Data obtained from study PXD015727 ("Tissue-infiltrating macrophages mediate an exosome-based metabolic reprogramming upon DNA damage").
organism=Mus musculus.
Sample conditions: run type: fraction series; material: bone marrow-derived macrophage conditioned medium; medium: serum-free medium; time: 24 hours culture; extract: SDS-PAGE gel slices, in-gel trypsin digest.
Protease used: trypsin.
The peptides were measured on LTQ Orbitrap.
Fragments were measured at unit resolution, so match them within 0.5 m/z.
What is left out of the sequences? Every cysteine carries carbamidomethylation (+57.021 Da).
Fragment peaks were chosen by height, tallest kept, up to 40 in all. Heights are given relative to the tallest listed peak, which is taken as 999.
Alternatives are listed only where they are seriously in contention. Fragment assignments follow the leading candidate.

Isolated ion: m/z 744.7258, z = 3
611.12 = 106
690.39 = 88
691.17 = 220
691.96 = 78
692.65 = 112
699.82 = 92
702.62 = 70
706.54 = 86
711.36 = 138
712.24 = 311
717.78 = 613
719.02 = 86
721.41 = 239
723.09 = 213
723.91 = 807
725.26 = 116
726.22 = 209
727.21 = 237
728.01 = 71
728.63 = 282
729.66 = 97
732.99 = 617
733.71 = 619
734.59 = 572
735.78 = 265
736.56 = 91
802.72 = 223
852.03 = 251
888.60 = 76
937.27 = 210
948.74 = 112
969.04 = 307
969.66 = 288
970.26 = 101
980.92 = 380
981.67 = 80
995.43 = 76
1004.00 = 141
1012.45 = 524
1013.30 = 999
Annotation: 1012.45 is b10 or y19(2+); 969.04 is y18(2+); 852.03 is y16(2+); 721.41 is y6-H2O or y20(3+); 802.72 is y15(2+); 611.12 is y11(2+) or b6-H2O
Top hit: AHSSM[+15.9949]VGVNLPQKAGGFLM[+15.9949]KK [probable]
Monoisotopic mass: 2231.1555 Da; Precursor mass error: +0.0 ppm; Intensity explained: 16%; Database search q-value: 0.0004; Protein: Phosphoglycerate kinase 1 (Pgk1, P09411); Protein positions: 172-192; Measured neutral mass: 2231.156 Da; Stretches of unproven order: A1-S3, S4-M5, G7-K21